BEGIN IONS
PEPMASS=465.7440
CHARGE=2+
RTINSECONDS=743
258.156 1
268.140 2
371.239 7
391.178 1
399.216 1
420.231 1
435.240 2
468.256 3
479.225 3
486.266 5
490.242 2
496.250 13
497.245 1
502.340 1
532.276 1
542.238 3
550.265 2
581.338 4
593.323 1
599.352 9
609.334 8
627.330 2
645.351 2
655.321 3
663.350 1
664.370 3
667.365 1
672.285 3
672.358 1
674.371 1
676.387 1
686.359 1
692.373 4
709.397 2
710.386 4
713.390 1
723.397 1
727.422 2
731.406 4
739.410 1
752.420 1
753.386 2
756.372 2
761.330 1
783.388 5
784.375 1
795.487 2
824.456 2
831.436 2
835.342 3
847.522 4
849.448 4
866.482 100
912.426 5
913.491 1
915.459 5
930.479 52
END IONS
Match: [Gln->pyro-Glu]-QRLDLM[Oxidation]R (high)
Mods: cyclisation to pyroglutamate on the N-terminus and oxidation on M6
Molecular formula: C38H67N13O12S
Calculated mass: 929.4753 Da
Matched intensity: 39%
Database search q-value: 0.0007
Measured neutral mass: 929.473 Da
Order taken from the database: Q1-R2
Ions assigned:
| m/z | ion |
|---|---|
| 258.156 | y2-CH4SO |
| 268.140 | b2 |
| 371.239 | y3-CH4SO |
| 435.240 | y3 |
| 468.256 | a4 |
| 479.225 | b4-NH3 |
| 486.266 | y4-CH4SO |
| 496.250 | b4 |
| 550.265 | y4 |
| 581.338 | a5 |
| 599.352 | y5-CH4SO |
| 609.334 | b5 |
| 663.350 | y5 |
| 692.373 | b6-CH4SO |
| 756.372 | b6 |
| 930.479 | prec |

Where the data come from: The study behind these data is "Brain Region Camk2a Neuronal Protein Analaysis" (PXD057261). Taxonomy: Mus musculus. Proteins were proteolysed with trypsin. The experiment used timsTOF Pro as its mass spectrometer.